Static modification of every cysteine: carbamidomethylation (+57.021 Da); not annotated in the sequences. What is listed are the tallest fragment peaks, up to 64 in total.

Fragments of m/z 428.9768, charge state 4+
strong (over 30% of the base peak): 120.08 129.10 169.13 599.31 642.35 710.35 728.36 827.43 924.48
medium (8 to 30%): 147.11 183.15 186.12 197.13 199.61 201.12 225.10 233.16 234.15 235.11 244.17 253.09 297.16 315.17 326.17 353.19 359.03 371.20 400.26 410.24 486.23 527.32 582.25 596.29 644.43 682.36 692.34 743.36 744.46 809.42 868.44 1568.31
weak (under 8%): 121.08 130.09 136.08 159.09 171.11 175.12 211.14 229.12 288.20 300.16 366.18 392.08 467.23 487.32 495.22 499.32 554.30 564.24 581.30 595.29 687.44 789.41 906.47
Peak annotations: y1 147.11 | y2 234.15 | y3 371.20 | y4 486.23 | y5 599.31 | y6 728.36 | y7 827.43 | y8 924.48 | b2 186.12 | b3 315.17 | b5 527.32 | b6 642.35 | b7 789.41 | y1-H2O 129.10 | y1-NH3 130.09 | y3-H2O 353.19 | y4-NH3^2+ 235.11 | y5-H2O 581.30 | y6-H2O 710.35 | y7-H2O 809.42 | y8-H2O 906.47 | b3-H2O 297.16 | b4-H2O 410.24 | a5 499.32 | internal-PV-CO 169.13 | internal-PV 197.13 | internal-VE-CO 201.12 | internal-HS 225.10 | internal-VE 229.12 | internal-DH 253.09 | internal-GEI 300.16 | internal-PVE 326.17 | internal-IDH 366.18 | internal-EIDH 495.22
Match: KGEIVDFPVEIDHSK - very strong, 99%
Modified residues: none | Formula: C77H121N19O25 | Calculated mass: 1711.8781 Da | Mass error: -0.0 ppm | Intensity explained: 67% | Backbone bonds with an ion: 12 of 14 | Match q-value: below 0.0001

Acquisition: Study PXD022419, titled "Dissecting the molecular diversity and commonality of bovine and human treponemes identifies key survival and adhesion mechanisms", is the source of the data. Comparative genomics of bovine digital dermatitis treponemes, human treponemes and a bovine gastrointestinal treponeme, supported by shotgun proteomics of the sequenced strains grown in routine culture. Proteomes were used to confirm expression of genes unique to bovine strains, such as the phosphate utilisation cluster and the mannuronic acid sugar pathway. The sample: organism: Treponema phagedenis; material: cell pellet. Proteolytic enzyme: trypsin. Data were collected on Q Exactive.